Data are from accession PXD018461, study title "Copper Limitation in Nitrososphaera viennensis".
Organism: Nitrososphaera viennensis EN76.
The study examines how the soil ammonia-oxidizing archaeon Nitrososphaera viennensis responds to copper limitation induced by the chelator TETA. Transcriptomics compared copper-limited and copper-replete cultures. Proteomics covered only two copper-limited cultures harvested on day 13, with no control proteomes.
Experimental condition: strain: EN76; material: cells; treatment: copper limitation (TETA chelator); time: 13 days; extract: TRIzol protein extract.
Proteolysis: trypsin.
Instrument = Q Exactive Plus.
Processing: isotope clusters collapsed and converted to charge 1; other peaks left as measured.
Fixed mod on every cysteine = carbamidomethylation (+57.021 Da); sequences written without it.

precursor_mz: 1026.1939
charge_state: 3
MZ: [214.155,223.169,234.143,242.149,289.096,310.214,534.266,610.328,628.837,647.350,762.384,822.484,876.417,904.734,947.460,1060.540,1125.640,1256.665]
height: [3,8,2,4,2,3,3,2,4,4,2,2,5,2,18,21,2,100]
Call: QLGPPLKLYDYMACGLPVIANDIGGWSK
Chance of being right: 90%
Chemical formula: C141H218N34O39S2
Precursor mass error: +1.2 ppm
Explained intensity: 92%
Bond coverage: 10 of 27
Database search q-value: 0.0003
Protein: Glycosyltransferase subfamily 4-like N-terminal domain-containing protein (NVIE_021710, A0A060HSK7)
Residues whose order the peaks leave open: Q1-L2, G3-D10, Y11-L16, P17-V18, G24-W26, S27-K28
What each peak is: 234.143 y2, 534.266 y5, 647.350 y6, 762.384 y7, 876.417 y8, 947.460 y9, 1060.540 y10, 1256.665 y12, 628.837 y12 2+, 242.149 b2, 1125.640 b10, 214.155 a2, 289.096 internal ACG, 310.214 internal LPV